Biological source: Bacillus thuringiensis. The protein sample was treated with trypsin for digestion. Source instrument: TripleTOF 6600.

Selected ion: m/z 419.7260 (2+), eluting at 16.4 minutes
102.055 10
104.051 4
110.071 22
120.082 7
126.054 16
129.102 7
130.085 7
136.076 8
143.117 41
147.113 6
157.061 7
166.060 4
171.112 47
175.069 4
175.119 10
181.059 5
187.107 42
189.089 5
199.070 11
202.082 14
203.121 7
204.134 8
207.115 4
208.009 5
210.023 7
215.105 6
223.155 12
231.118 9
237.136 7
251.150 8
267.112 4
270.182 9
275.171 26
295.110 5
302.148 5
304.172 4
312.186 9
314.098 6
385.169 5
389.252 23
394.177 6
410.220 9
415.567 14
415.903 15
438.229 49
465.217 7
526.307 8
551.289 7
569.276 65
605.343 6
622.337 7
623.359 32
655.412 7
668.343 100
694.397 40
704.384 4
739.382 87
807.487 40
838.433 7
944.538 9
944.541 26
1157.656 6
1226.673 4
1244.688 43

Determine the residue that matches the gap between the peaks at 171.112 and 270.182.
It works out to 99.070, which fits valine (V) (residue mass 99.068).

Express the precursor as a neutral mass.
With 1.00728 as the proton mass, (m/z − 1.00728) × 2 = 837.437 Da.

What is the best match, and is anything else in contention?
1. VAVMYAGK: 99%

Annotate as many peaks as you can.
668.343: y6
739.382: y7
569.276: y5
438.229: y4
171.112: b2
187.107: y2-NH3
143.117: a2
275.171: y3
231.118: internal VM
270.182: b3
204.134: y2
136.076: immonium Y
203.121: internal VM-CO
129.102: y1-H2O
130.085: y1-NH3
465.217: internal AVMY
394.177: internal VMY
147.113: y1
295.110: internal MY
104.051: immonium M

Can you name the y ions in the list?
y1, y2, y3, y4, y5, y6 and y7.

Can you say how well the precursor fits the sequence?
Theory gives m/z 419.7282; the error is then -5.3 ppm.

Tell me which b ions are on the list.
b2 and b3.

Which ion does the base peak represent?
The signal at m/z 668.343 corresponds to y6, namely the last 6 residues (VMYAGK), charge 1+.